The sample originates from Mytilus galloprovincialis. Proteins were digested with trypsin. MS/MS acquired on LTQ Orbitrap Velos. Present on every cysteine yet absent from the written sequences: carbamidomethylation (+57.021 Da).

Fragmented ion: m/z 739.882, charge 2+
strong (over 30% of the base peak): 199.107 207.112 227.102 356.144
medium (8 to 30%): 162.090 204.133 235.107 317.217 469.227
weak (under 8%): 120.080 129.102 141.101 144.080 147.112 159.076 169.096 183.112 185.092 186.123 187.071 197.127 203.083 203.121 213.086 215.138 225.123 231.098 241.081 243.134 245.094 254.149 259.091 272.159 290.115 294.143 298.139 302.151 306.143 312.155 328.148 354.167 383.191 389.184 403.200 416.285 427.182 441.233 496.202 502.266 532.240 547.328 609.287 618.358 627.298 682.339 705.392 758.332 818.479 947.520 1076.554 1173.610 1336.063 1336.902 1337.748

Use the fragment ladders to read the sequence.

The precursor's neutral mass is 1477.749 Da, given m/z 739.882 and charge 2+.

Reading from the C-terminal end, the y series starts at water plus a proton (19.018):
y1 147.112: +128.094 = K
y2 204.133: +57.021 = G
y3 317.217: +113.084 = L/I
y4 416.285: +99.068 = V
y5 547.328: +131.043 = M
y6 618.358: +71.030 = A
y7 705.392: +87.034 = S
y8 818.479: +113.087 = L/I
y9 947.520: +129.041 = E
y10 1076.554: +129.034 = E
y11 1173.610: +97.056 = P
Mass difference, last y ion to MH+: 305.15 = an unresolved gap

b ladder (N-terminus first), start = proton (1.007):
b2 235.107: +234.100 = a gap that could be A + Y, or F + S, or H + P
b3 306.143: +71.036 = A
b4 403.200: +97.057 = P
b5 532.240: +129.040 = E

Partial sequence: <234.100>APEELSAMVLGK. Read L as L or I.

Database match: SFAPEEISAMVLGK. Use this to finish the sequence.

SF accounts for the 234.100 gap (calc. 234.100).
Calculated mass 1477.749 Da; observed 1477.749 Da.

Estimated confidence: 0.99
Peak assignments: 120.080 is F immonium, 129.102 is y1-H2O, 141.101 is int(AP-CO), 147.112 is y1, 159.076 is int(SA), 169.096 is int(AP), 186.123 is y2-H2O, 199.107 is int(PE-CO), 203.083 is int(AM), 204.133 is y2, 207.112 is a2, 215.138 is int(EI-CO), 225.123 is int(EI-H2O), 227.102 is int(PE), 231.098 is int(EE-CO), 235.107 is b2, 241.081 is int(EE-H2O), 243.134 is int(EI), 254.149 is int(ISA-H2O), 259.091 is int(EE), 272.159 is int(ISA), 290.115 is int(SAM), 298.139 is int(APE), 302.151 is int(AMV), 306.143 is b3, 317.217 is y3, 356.144 is int(PEE), 389.184 is int(SAMV), 403.200 is b4, 416.285 is y4, 427.182 is int(APEE), 469.227 is int(PEEI), 532.240 is b5, 547.328 is y5, 618.358 is y6, 627.298 is int(PEEISA), 705.392 is y7, 818.479 is y8, 947.520 is y9, 1076.554 is y10, 1173.610 is y11